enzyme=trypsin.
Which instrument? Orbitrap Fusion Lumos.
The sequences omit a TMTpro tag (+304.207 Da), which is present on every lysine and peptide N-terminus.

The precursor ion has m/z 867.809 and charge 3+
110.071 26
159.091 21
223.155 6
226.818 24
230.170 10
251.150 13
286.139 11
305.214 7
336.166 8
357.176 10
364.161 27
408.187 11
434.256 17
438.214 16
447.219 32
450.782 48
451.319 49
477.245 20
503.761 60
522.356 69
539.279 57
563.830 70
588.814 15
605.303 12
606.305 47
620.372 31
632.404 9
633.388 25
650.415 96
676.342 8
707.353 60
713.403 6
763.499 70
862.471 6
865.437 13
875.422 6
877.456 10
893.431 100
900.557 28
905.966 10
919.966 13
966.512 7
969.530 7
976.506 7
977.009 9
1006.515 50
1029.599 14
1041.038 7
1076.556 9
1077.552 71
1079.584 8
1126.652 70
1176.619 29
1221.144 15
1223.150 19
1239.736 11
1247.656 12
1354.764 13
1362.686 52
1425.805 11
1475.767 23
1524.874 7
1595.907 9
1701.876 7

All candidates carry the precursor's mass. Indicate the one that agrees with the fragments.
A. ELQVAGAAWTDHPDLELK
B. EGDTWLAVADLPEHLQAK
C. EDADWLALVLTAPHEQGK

Answer B: EGDTWLAVADLPEHLQAK.

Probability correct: 99%
What each peak is: [(893.431, "b5"), (650.415, "y3"), (1077.552, "b7"), (1126.652, "y7"), (563.830, "y7 2+"), (763.499, "y4"), (522.356, "y2"), (707.353, "b4"), (1362.686, "b10"), (1006.515, "b6"), (451.319, "y1"), (450.782, "y5 2+"), (606.305, "b3"), (620.372, "y8 2+"), (1176.619, "b8"), (900.557, "y5"), (364.161, "int. PEH"), (110.071, "H immonium"), (633.388, "y3-NH3"), (1475.767, "b11"), (159.091, "W immonium"), (477.245, "int. LPEH"), (434.256, "b1"), (1029.599, "y6"), (865.437, "a5"), (919.966, "b14 2+"), (1354.764, "y9"), (251.150, "int. HL"), (605.303, "int. PEHLQ"), (1247.656, "b9"), (1425.805, "y10"), (286.139, "int. VAD"), (1239.736, "y8"), (357.176, "int. AVAD"), (632.404, "y3-H2O"), (977.009, "b15 2+ isotope"), (1595.907, "y12"), (676.342, "int. PEHLQA"), (305.214, "intact tag"), (1701.876, "b13"), (976.506, "b15 2+"), (1524.874, "y11"), (223.155, "int. HL-CO"), (713.403, "y10 2+"), (875.422, "b5-H2O")]